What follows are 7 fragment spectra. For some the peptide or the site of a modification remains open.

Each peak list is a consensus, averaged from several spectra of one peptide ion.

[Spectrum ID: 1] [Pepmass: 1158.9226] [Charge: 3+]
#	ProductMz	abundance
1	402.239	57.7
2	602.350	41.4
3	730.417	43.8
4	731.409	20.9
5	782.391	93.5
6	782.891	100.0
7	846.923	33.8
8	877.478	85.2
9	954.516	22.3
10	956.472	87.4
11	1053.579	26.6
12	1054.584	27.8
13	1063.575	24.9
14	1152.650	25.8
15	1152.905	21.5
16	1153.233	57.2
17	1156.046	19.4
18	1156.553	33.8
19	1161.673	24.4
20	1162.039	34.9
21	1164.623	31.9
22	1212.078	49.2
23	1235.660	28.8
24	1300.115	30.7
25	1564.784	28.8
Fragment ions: 402.239 [y3+] | 602.350 [y5+] | 730.417 [y6+] | 877.478 [y7+] | 1063.575 [y9+] | 1164.623 [y10+] | 1235.660 [y11+] | 782.391 [y14++] | 1162.039 [y21++] | 954.516 [b10+] | 1053.579 [b11+] | 1152.650 [b12+] | 956.472 [b19++] | 1156.046 [b23++] | 1152.905 [parent-H2O+++] | 1153.233 [parent-NH3+++] | 731.409 [y6+ isotope] | 782.891 [y14++ isotope] | 1054.584 [b11+ isotope] | 1156.553 [b23++ isotope]
Match: GSVKPGDTVLVVSDSDLNQPC[Carbamidomethyl]AATSVFQSIQVR
Posterior probability: 0.90

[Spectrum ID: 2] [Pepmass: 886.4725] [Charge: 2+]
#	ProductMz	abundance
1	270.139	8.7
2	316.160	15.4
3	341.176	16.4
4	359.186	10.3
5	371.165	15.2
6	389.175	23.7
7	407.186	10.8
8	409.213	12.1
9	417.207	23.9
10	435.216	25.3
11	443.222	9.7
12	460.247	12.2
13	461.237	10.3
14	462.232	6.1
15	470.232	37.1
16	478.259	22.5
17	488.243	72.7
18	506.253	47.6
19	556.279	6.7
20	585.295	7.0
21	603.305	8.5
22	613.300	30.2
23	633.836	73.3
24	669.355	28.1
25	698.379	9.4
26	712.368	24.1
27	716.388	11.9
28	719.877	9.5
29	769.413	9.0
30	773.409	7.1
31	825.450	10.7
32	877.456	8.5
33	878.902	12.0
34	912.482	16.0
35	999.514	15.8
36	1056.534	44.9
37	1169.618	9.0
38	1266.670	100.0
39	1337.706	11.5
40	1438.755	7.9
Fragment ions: 409.213 [y3+] | 556.279 [y4+] | 613.300 [y5+] | 712.368 [y6+] | 825.450 [y7+] | 912.482 [y8+] | 999.514 [y9+] | 1056.534 [y10+] | 1169.618 [y11+] | 1266.670 [y12+] | 633.836 [y12++] | 1337.706 [y13+] | 669.355 [y13++] | 1438.755 [y14+] | 719.877 [y14++] | 769.413 [y15++] | 435.216 [b4+] | 506.253 [b5+] | 603.305 [b6+] | 716.388 [b7+] | 773.409 [b8+] | 316.160 [b3-H2O+] | 417.207 [b4-H2O+] | 488.243 [b5-H2O+] | 585.295 [b6-H2O+] | 698.379 [b7-H2O+] | 478.259 [a5+] | 877.456 [parent-H2O++] | 270.139 [int TAP] | 359.186 [int SVTA]
Match: FSVTAPIGSSIVGFYAR
Posterior probability: 0.99

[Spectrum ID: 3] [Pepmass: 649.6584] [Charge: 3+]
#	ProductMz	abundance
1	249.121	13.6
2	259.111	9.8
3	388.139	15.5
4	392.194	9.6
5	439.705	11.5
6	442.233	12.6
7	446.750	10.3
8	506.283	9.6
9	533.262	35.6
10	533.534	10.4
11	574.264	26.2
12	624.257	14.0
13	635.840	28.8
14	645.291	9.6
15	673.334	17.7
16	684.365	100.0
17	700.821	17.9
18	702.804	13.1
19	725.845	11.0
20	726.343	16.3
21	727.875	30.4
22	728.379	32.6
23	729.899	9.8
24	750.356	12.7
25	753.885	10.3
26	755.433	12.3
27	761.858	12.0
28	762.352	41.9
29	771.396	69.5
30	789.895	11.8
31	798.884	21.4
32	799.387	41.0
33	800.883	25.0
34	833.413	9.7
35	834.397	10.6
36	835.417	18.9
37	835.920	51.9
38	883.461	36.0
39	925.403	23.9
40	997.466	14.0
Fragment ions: 574.264 [y4+] | 673.334 [y5+] | 883.461 [y7+] | 442.233 [y7++] | 506.283 [y8++] | 635.840 [y11++] | 684.365 [y12++] | 727.875 [y13++] | 771.396 [y14++] | 835.920 [y15++] | 388.139 [b3-H2O+] | 249.121 [a2+] | 728.379 [y13++ isotope]
Match: EFESSPTGTKPLVDFHR
Posterior probability: 0.99

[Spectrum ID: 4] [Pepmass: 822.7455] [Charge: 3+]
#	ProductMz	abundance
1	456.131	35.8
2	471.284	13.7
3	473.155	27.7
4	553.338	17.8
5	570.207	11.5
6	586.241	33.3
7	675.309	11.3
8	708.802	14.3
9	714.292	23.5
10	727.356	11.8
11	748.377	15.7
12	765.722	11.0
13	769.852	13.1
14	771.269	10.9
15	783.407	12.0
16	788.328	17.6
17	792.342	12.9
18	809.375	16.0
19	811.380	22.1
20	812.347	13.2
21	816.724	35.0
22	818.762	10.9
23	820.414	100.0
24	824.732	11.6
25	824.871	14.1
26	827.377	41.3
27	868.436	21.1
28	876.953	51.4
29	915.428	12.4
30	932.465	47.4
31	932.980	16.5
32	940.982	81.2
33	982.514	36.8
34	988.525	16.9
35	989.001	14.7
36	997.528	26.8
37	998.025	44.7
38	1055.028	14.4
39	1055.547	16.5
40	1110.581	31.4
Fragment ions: 553.338 [y5+] | 982.514 [y9+] | 1110.581 [y10+] | 748.377 [y14++] | 820.414 [y16++] | 876.953 [y17++] | 940.982 [y18++] | 997.528 [y19++] | 1055.028 [y20++] | 473.155 [b5+] | 586.241 [b6+] | 714.292 [b7+] | 827.377 [b8+] | 868.436 [y17-NH3++] | 932.465 [y18-NH3++] | 988.525 [y19-H2O++] | 989.001 [y19-NH3++] | 456.131 [b5-NH3+] | 809.375 [b8-H2O+] | 816.724 [parent-H2O+++] | 932.980 [y18-NH3++ isotope] | 998.025 [y19++ isotope] | 1055.547 [y20++ isotope]
Match: GDANN[Deamidated]IQIGSGTNIQDNSLVHVAK
Posterior probability: 0.70
Other contenders: GDAN[Deamidated]NIQIGSGTNIQDNSLVHVAK, probability 0.20

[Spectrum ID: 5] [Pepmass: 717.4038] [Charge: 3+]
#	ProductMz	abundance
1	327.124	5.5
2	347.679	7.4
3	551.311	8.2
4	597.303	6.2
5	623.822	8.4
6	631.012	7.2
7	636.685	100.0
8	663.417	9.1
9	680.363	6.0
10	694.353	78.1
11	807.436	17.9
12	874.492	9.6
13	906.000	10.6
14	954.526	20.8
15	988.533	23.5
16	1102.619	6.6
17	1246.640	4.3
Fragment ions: 597.303 [y5+] | 694.353 [y6+] | 347.679 [y6++] | 807.436 [y7+] | 1246.640 [y11+] | 623.822 [y11++] | 680.363 [y12++] | 906.000 [y16++] | 954.526 [y17++] | 636.685 [y17+++] | 327.124 [int PDN]
Match: EIPPQLILPDNILPHNAQK
Posterior probability: 0.90

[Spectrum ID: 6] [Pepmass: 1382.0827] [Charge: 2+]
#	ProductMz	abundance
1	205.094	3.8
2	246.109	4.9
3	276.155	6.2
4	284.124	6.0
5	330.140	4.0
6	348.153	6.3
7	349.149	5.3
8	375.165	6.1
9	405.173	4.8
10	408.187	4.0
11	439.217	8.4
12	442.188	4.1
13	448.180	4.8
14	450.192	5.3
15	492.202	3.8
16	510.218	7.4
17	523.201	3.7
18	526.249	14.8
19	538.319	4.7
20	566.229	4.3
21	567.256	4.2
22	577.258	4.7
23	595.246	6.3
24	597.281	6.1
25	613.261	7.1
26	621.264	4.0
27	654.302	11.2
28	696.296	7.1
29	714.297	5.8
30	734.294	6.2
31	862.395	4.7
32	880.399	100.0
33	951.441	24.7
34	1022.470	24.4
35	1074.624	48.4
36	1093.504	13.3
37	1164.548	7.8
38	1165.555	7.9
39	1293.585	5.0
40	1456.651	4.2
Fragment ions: 276.155 [y2+] | 439.217 [y3+] | 526.249 [y4+] | 597.281 [y5+] | 654.302 [y6+] | 880.399 [y8+] | 951.441 [y9+] | 1022.470 [y10+] | 1093.504 [y11+] | 1164.548 [y12+] | 1293.585 [y13+] | 1456.651 [y14+] | 205.094 [b2+] | 349.149 [b4+] | 450.192 [b5+] | 613.261 [b6+] | 714.297 [b7+] | 862.395 [y8-H2O+] | 595.246 [b6-H2O+] | 696.296 [b7-H2O+] | 246.109 [int SGT] | 284.124 [int PEG] | 442.188 [int PEGAS] | 1165.555 [y12+ isotope]
Match: GFSGTYTYN[Deamidated]GEEYEAAAAPEGASYEK
Posterior probability: 0.99

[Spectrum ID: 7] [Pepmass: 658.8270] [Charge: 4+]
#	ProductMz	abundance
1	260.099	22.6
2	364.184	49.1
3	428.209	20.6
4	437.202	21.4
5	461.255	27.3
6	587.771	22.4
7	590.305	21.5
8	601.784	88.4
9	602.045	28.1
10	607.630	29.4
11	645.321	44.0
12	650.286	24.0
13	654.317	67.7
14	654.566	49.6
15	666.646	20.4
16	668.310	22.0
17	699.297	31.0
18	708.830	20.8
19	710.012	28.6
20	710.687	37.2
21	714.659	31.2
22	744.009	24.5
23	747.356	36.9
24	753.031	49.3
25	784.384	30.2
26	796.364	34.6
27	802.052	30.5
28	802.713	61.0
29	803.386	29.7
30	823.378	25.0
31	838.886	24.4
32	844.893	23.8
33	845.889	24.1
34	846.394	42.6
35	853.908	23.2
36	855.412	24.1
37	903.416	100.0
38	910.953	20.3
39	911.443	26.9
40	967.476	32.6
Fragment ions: 461.255 [y5+] | 590.305 [y6+] | 364.184 [y7++] | 784.384 [y8+] | 855.412 [y9+] | 428.209 [y9++] | 910.953 [y19++] | 607.630 [y19+++] | 967.476 [y20++] | 645.321 [y20+++] | 710.012 [y22+++] | 753.031 [y23+++] | 802.052 [y24+++] | 601.784 [y24++++] | 699.297 [b6+] | 853.908 [b16++] | 796.364 [b24+++] | 844.893 [b16-H2O++] | 654.317 [parent-H2O++++] | 654.566 [parent-NH3++++] | 437.202 [int EGHL] | 602.045 [y24++++ isotope] | 911.443 [y19++ isotope]
Match: EVFEGHLGGRPNQIGDAAGHEGASVK
Posterior probability: 0.90

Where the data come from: The analysed material came from Zea mays. MS2 fragmentation method: CID.